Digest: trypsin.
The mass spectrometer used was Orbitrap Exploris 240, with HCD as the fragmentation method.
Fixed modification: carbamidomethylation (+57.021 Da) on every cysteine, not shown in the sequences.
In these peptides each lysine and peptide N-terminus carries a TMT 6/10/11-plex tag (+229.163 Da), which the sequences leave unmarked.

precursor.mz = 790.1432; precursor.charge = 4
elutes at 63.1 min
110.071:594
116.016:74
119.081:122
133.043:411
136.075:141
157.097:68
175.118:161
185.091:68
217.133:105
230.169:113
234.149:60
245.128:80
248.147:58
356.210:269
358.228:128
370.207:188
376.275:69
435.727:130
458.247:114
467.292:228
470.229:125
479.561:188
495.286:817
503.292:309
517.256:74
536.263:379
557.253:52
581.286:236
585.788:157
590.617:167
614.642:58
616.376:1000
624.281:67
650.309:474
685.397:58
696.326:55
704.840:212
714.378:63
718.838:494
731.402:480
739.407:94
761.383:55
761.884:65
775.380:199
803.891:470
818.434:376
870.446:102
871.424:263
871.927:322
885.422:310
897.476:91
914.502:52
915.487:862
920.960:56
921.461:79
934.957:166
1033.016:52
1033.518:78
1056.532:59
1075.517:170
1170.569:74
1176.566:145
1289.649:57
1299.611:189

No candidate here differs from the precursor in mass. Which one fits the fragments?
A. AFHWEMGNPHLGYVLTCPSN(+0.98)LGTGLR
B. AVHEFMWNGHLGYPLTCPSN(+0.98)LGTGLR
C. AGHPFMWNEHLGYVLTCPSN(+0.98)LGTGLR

AGHPFMWNEHLGYVLTCPSN(+0.98)LGTGLR, listed as C. Matched ions (b and y): 22 for A, 14 for B and 31 for C.

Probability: 0.99
Fragment assignments:
* 175.12 = y1
* 503.29 = y5
* 616.38 = y6
* 731.40 = y7
* 818.43 = y8
* 915.49 = y9
* 458.25 = y9^2+
* 1075.52 = y10
* 1176.57 = y11
* 1289.65 = y12
* 358.23 = b2
* 495.29 = b3
* 248.15 = b3^2+
* 739.41 = b5
* 370.21 = b5^2+
* 870.45 = b6
* 435.73 = b6^2+
* 1056.53 = b7
* 1170.57 = b8
* 585.79 = b8^2+
* 1299.61 = b9
* 650.31 = b9^2+
* 718.84 = b10^2+
* 479.56 = b10^3+
* 775.38 = b11^2+
* 517.26 = b11^3+
* 803.89 = b12^2+
* 536.26 = b12^3+
* 885.42 = b13^2+
* 590.62 = b13^3+
* 934.96 = b14^2+
* 714.38 = y7-NH3
* 897.48 = y9-H2O
* 921.46 = y17-NH3^2+
* 1033.02 = b16-H2O^2+
* 1033.52 = b16-NH3^2+
* 467.29 = a3
* 157.10 = int. PS-CO
* 185.09 = int. PS
* 217.13 = int. PF-CO
* 245.13 = int. PF
* 110.07 = imm(H)
* 133.04 = imm(C(cam))
* 136.08 = imm(Y)
* 230.17 = whole tag